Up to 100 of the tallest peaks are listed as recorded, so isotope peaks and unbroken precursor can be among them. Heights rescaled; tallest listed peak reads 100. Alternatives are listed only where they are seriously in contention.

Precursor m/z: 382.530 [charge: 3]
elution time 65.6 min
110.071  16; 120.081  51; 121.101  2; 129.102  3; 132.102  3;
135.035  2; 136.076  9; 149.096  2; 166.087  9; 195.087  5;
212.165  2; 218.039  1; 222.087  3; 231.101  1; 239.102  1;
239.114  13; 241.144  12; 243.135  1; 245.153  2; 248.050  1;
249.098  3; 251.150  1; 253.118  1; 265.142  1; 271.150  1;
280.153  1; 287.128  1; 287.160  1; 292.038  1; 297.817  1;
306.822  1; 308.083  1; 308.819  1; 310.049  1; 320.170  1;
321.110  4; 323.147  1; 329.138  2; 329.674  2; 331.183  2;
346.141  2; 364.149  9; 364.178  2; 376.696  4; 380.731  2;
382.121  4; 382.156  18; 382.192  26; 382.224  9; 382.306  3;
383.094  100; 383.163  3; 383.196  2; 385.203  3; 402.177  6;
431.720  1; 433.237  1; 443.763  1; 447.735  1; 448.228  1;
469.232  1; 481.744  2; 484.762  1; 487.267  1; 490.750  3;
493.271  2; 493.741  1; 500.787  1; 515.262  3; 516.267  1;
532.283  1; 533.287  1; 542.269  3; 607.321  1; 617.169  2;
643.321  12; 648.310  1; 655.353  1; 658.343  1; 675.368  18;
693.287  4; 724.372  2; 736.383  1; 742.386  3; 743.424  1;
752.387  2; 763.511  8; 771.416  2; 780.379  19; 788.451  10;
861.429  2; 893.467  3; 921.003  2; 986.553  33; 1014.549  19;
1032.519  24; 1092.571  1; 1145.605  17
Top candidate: THYIQHLSF
Match confidence: 99%
Could also be: -
Theoretical neutral mass: 1144.5665 Da
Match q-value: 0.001
Protein's organism: Homo sapiens
Measured neutral mass: 1144.568 Da
Ions assigned:
  166.087 y1 +F
  253.118 y2 +S
  239.114 b2 +TH
  402.177 b3 +Y
  515.262 b4 +I
  643.321 b5 +Q
  780.379 b6 +H
  893.467 b7 +L
  490.750 b8(2+) +S
  481.744 b8-H2O(2+)
  487.267 a4
  752.387 a6
  542.269 int(HYIQ)
  110.071 imm. H
  120.081 imm. F
  136.076 imm. Y
  516.267 b4 isotope

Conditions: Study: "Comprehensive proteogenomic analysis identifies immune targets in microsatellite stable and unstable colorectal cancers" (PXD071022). Sample origin: Homo sapiens. Protease: none. Run on Orbitrap Ascend.